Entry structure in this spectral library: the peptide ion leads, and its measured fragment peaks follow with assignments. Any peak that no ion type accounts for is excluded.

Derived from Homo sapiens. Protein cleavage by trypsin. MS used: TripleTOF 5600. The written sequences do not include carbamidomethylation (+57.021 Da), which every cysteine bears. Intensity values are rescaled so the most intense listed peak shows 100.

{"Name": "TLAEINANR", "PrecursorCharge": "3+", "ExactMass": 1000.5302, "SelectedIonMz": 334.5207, "mzs": [86.0970, 175.1168, 187.1462, 197.1285, 201.0871, 215.1370, 237.6260, 268.1672, 272.1351, 289.1611, 328.8458, 360.1964, 397.2063, 415.2189, 457.2209, 474.2486, 500.3077, 510.2995, 528.3087, 570.2953, 587.3273, 716.3706], "intensities": [51, 15, 43, 12, 18, 34, 12, 15, 12, 41, 17, 100, 24, 75, 41, 56, 15, 13, 20, 17, 21, 5], "annotation": ["L/I immonium", "y1+", "a2+", "b2-H2O+", "int(AE)", "b2+", "y4++", "b3-H2O+", "y2-NH3+", "y2+", "precursor-NH3+++", "y3+", "b4-H2O+", "b4+", "y4-NH3+", "y4+", "a5+", "b5-H2O+", "b5+", "y5-NH3+", "y5+", "y6+"]}
Confidence: 99%

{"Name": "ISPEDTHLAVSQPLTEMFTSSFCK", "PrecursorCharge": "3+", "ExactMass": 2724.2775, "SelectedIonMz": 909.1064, "mzs": [201.1206, 541.2454, 628.2855, 724.3476, 729.3090, 780.3578, 876.3970, 893.4379, 964.4833, 1063.5428, 1219.5187, 1237.5081, 1278.6453, 1350.6031, 1447.6504], "intensities": [21, 33, 60, 29, 44, 43, 100, 40, 31, 53, 21, 42, 29, 24, 42], "annotation": ["b2+", "y4+", "y5+", "y12++", "y6+", "b7+", "y7+", "b8+", "b9+", "b10+", "y10-H2O+", "y10+", "b12+", "y11+", "y12+"]}
Confidence: 99%

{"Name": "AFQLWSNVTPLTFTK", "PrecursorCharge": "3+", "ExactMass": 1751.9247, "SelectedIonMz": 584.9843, "mzs": [86.0959, 120.0808, 191.1170, 219.1110, 248.1586, 347.1727, 395.2300, 402.1980, 459.2580, 609.3663, 646.3361, 688.4061, 706.4027, 733.3683, 807.4673, 829.3948, 906.5422, 1107.6122], "intensities": [21, 18, 28, 21, 12, 49, 16, 15, 13, 22, 20, 13, 100, 13, 33, 18, 14, 12], "annotation": ["L/I immonium", "F immonium", "a2+", "b2+", "y2+", "b3+", "y3+", "int(SNVT)", "int(PLTF)", "y5+", "b5+", "y6-H2O+", "y6+", "b6+", "y7+", "b7-H2O+", "y8+", "y10+"]}
Confidence: 99%

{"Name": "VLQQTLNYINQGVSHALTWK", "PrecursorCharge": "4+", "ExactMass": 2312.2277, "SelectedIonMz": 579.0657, "mzs": [86.0951, 136.0749, 185.1659, 242.1497, 250.1194, 257.1270, 278.1123, 329.1810, 333.1905, 341.2188, 457.2423, 471.2695, 499.7749, 547.3163, 554.7988, 563.8126, 570.3323, 612.3158, 618.3542, 620.8291, 677.3584, 750.3845, 758.9024, 779.4457, 797.4639, 807.4156, 815.9348, 842.4410, 941.5057, 943.4753, 960.5288, 998.5522, 1126.5887, 1240.6547], "intensities": [54, 43, 17, 10, 14, 12, 18, 10, 19, 19, 13, 12, 23, 12, 26, 13, 29, 21, 11, 100, 15, 10, 12, 12, 25, 21, 24, 23, 11, 15, 21, 37, 10, 14], "annotation": ["L/I immonium", "Y immonium", "a2+", "int(LQ)", "int(NY-CO)", "int(QQ)", "int(NY)", "int(TLN)", "y2+", "b3+", "int(QTLN)", "y8++", "y9++", "y4+", "y10-H2O++", "y10++", "b5+", "y11-NH3++", "y5+", "y11++", "y12++", "y13-NH3++", "y13++", "b7-H2O+", "b7+", "y14-NH3++", "y14++", "y7+", "y8+", "b8-NH3+", "b8+", "y9+", "y10+", "y11+"]}
Confidence: 99%